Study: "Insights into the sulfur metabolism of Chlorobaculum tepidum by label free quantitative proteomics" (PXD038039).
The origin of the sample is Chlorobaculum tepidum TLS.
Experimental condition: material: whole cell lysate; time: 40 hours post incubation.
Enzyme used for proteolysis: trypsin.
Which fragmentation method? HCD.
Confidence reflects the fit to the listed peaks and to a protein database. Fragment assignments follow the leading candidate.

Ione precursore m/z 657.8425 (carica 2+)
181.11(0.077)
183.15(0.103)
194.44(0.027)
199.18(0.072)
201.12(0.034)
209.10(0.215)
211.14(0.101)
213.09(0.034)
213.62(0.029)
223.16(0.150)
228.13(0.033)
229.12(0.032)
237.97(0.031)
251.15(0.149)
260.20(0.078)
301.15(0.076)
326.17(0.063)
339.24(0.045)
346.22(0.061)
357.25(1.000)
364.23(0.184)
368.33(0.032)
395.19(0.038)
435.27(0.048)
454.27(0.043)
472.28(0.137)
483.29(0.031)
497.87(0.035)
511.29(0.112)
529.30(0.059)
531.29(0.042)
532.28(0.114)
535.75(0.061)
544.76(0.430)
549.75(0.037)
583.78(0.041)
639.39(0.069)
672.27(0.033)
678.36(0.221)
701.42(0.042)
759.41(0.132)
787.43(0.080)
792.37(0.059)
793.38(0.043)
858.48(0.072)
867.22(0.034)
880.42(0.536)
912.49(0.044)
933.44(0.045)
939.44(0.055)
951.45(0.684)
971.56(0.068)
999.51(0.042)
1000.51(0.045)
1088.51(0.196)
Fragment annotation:
y4 531.29
y5 678.36
y6 793.38
y7 880.42
y8 951.45
y9 1088.51
y9(2+) 544.76
b3 364.23
b4 435.27
y8-18 933.44
y9-18(2+) 535.75
b3-18 346.22
a2 199.18
internal HA-28 181.11
internal HA 209.10
internal LH-28 223.16
internal NL 228.13
internal LH 251.15
Interpretation: LLHASDFNLER (confidence 99%)
Chemical formula: C58H91N17O18
Monoisotopic mass: 1313.6728 Da
Mass error: -1.8 ppm
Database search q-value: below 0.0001
From protein: ATP-dependent Clp protease ATP-binding subunit ClpX (clpX, Q8KFC3)
Protein positions: 184-194
Precursor neutral mass: 1313.670 Da
Order not shown by the fragments: N8-R11